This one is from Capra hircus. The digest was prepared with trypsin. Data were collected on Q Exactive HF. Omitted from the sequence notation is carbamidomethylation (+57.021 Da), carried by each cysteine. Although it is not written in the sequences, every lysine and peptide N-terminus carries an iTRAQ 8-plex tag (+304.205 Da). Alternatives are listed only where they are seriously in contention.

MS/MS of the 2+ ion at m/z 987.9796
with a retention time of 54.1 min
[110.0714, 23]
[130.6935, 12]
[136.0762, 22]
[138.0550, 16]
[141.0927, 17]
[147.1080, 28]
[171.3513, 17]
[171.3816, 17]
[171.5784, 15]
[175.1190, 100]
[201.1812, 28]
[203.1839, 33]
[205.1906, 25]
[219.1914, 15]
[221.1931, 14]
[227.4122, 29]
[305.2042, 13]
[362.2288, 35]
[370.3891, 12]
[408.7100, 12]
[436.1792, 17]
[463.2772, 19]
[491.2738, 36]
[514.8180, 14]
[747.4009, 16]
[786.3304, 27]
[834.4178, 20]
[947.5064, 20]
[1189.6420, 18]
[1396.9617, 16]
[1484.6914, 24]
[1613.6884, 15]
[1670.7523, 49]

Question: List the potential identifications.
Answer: GEAGQSLLEMMAYDR - near certain

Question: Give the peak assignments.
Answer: [(136.08, "imm Y"), (175.12, "y(1)"), (362.23, "b(1)"), (436.18, "y(3)-NH3"), (463.28, "a(2)"), (491.27, "b(2)"), (747.40, "b(5)"), (786.33, "y(6)"), (834.42, "b(6)"), (947.51, "b(7)"), (1189.64, "b(9)"), (1484.69, "y(13)")]